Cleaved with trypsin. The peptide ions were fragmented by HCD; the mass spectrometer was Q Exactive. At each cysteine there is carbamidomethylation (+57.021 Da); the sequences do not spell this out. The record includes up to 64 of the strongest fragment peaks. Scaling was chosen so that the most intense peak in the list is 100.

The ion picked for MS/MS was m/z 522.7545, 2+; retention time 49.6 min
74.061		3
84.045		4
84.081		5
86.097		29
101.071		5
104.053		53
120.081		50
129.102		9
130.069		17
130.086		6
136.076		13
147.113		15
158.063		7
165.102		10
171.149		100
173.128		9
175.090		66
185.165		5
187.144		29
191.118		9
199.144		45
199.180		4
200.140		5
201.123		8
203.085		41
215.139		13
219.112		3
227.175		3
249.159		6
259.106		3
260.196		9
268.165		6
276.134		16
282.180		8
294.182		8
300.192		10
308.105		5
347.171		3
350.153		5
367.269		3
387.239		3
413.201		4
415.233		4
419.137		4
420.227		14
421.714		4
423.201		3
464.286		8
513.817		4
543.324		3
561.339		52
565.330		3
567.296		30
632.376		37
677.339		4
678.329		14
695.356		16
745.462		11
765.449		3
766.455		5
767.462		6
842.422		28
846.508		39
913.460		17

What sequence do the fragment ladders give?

A neutral mass of 1043.494 Da follows from the precursor at m/z 522.7545 with charge 2+.

y ladder, starting at 19.018 for water plus a proton, read from the C-terminus:
y1 147.113: +128.095 = K
y2 260.196: +113.083 = L/I
y3 420.227: +160.031 = C(+57.02)
y4 567.296: +147.069 = F
y5 695.356: +128.060 = Q
y6 842.422: +147.066 = F
y7 913.460: +71.038 = A
Last y ion to whole peptide (MH+): 131.04 = M

The b-ion series, read from the N-terminus, with a start of 1.007 (one proton):
b2 203.085: +202.078 = a gap (could be A + M, or D + S, or T + T, in either order)
b3 350.153: +147.068 = F

Sequence matched: MAFQFCLK (theoretical mass 1043.493 Da). These steps cannot tell L from I.

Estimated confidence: 0.99
Fragment assignments: 175.09 a2, 104.05 immonium M, 120.08 immonium F, 203.09 b2, 567.30 y4, 86.10 immonium L/I, 842.42 y6, 913.46 y7, 276.13 int. FQ, 695.36 y5, 147.11 y1, 420.23 y3, 678.33 y5-NH3, 191.12 int. AF-CO, 129.10 y1-H2O, 260.20 y2, 130.09 y1-NH3, 350.15 b3, 84.08 immonium K-NH3, 308.11 int. FC, 101.07 immonium Q, 413.20 y6-NH3²⁺, 421.71 y6²⁺, 84.05 immonium Q-NH3, 219.11 int. AF, 423.20 int. FQF, 347.17 int. AFQ
Likely co-fragmented peptide: VVTIAPGLFK, charge 2, m/z 522.83; its peaks: 199.14 b2, 294.18 y2, 300.19 b3, 464.29 y4, 561.34 y5, 632.38 y6, 745.46 y7, 846.51 y8